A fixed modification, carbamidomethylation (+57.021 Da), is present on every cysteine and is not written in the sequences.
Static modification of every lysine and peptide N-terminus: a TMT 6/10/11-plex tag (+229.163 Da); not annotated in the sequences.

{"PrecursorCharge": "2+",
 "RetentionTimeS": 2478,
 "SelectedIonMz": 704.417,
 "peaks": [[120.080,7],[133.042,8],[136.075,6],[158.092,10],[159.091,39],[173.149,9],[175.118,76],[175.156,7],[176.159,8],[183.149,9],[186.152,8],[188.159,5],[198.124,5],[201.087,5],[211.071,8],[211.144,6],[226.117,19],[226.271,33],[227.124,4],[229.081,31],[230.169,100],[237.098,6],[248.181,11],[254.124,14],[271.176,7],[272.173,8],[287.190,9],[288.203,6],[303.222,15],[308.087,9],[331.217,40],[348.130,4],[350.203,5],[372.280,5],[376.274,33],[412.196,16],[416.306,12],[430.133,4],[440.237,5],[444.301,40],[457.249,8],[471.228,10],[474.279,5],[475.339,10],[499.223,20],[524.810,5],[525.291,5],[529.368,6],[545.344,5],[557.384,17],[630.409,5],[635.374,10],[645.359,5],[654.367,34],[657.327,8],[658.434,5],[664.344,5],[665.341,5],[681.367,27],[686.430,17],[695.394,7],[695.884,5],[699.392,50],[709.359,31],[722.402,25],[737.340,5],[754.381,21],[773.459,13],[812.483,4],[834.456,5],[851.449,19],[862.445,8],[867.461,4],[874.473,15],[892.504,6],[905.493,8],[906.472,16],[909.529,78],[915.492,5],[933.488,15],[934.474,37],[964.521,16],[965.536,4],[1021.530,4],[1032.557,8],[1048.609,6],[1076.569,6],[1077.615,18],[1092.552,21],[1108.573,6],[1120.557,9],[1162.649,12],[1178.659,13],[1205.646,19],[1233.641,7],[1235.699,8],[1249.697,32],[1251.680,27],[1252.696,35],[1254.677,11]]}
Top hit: TLLESCVK
Certainty: 0.99
PTMs: only the fixed ones
Elemental formula: C56[13C]8H112N12[15N]2O18S
Matched intensity: 27%
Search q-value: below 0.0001
Precursor neutral mass: 1406.819 Da
Order taken from the database: none
Assigned peaks: 230.169 whole tag, 331.217 b1, 444.301 b2, 376.274 y1, 722.402 y4, 851.449 y5, 1077.615 y7, 686.430 b4, 557.384 b3, 303.222 a1, 933.488 b6, 773.459 b5, 416.306 a2, 475.339 y2, 635.374 y3, 1032.557 b7, 133.042 Imm-C(cam), 905.493 a6, 658.434 a4

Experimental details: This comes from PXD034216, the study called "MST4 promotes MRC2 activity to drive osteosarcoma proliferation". This sample is of Homo sapiens origin. Sample conditions: strain: SaOS-2; material: osteosarcoma cells; tmt mix: MST4 overexpression and empty vector control, three replicates each. The peptides come from proteins digested with trypsin. Note that the data were acquired on Orbitrap Fusion with HCD fragmentation.